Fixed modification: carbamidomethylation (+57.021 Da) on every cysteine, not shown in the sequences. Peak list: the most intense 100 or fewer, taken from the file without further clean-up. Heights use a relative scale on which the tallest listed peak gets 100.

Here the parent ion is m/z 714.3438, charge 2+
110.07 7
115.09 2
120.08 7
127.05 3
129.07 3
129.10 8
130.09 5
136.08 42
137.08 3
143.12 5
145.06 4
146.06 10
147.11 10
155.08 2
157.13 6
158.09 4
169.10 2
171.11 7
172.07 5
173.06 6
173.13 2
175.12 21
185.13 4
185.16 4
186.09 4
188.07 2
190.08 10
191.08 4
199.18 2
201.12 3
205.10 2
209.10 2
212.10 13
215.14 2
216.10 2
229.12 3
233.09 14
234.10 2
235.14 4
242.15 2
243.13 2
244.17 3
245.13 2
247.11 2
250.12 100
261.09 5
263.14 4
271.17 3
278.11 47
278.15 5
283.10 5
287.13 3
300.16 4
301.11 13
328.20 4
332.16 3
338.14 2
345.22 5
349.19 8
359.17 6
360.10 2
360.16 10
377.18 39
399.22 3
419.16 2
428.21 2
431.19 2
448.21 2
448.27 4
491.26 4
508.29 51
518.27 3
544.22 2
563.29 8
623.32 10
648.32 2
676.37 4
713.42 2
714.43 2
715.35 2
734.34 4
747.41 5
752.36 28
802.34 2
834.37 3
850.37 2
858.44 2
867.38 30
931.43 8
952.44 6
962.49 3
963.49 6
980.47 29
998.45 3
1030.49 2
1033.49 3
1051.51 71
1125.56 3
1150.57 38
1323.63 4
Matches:
1) NYVALDEDYGLR (confidence 99%)
Molecular formula: C63H94N16O22; Monoisotopic mass: 1426.6729 Da; Explained intensity: 70%; Cleavages seen: 9 of 11; Observed mass: 1426.673 Da
What each peak is: 175.12 is y1, 345.22 is y3, 508.29 is y4, 623.32 is y5, 752.36 is y6, 867.38 is y7, 980.47 is y8, 1051.51 is y9, 1150.57 is y10, 278.11 is b2, 377.18 is b3, 158.09 is y1-17, 328.20 is y3-17, 491.26 is y4-17, 734.34 is y6-18, 1033.49 is y9-18, 648.32 is y11-18(2+), 261.09 is b2-17, 359.17 is b3-18, 360.16 is b3-17, 431.19 is b4-17, 250.12 is a2, 349.19 is a3, 143.12 is internal VA-28, 157.13 is internal AL-28, 171.11 is internal VA, 185.13 is internal AL, 201.12 is internal LD-28, 229.12 is internal LD, 235.14 is internal YV-28, 263.14 is internal YV, 300.16 is internal ALD, 360.10 is internal DED, 399.22 is internal VALD, 136.08 is imm(Y), 137.08 is imm(Y) M+1

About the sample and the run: Species listed for the study: Spodoptera frugiperda and Trichoplusia ni. Conditions of this sample: strain: Sf21; material: cells; extract: tryptic peptides, high pH reversed-phase prefractionated; method: MaxQuant Andromeda peak list, HCD FTMS. Digestion: trypsin. Fragment peaks have been charge-reduced to 1+ wherever their charge could be determined.